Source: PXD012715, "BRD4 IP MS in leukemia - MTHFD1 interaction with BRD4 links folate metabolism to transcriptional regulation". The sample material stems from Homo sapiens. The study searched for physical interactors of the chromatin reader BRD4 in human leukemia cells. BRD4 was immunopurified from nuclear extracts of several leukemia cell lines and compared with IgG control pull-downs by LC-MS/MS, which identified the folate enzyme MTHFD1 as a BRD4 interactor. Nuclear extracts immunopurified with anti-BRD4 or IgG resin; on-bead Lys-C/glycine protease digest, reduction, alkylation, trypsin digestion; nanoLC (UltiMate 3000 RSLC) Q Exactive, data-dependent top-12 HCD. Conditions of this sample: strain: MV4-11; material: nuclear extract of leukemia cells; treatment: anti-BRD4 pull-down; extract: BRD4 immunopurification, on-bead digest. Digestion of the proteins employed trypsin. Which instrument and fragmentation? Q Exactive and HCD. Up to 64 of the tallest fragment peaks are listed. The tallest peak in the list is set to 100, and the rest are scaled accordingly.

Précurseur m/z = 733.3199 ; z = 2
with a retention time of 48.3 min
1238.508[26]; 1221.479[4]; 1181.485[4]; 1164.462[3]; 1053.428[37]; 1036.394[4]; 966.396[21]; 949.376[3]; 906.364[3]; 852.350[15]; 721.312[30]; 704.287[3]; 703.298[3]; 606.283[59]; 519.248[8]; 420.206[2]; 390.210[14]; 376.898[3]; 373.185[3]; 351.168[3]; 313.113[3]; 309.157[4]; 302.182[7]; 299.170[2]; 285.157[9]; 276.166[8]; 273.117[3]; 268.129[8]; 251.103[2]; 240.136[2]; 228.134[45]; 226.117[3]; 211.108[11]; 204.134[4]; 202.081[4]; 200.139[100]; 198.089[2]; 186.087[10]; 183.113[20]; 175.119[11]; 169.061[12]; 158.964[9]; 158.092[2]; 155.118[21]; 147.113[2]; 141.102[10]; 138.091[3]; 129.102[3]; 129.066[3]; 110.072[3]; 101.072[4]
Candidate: NLGQSNMDSENTR
Probability correct: 99%
Other candidates: none
Modifications: none; Chemical formula: C55H92N20O25S; Error: -0.7 ppm; Cleavages seen: 11 of 12; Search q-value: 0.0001; Protein: Serine-protein kinase ATM (ATM, Q13315); Protein positions: 1000-1012; Neutral mass: 1464.625 Da; Order not fixed by the main ion series: N1-L2
Explained peaks:
immonium Q	101.072
y1-NH3	158.092
y1	175.119
internal-GQ	186.087
a2	200.139
internal-SN	202.081
b2-NH3	211.108
b2	228.134
b3-NH3	268.129
internal-GQS	273.117
y2	276.166
b3	285.157
internal-LGQ	299.170
y3-NH3	373.185
y3	390.210
y4	519.248
y5	606.283
y6-H2O	703.298
y6-NH3	704.287
y6	721.312
y7	852.350
y8-NH3	949.376
y8	966.396
y9-NH3	1036.394
y9	1053.428
y10-NH3	1164.462
y10	1181.485
y11-NH3	1221.479
y11	1238.508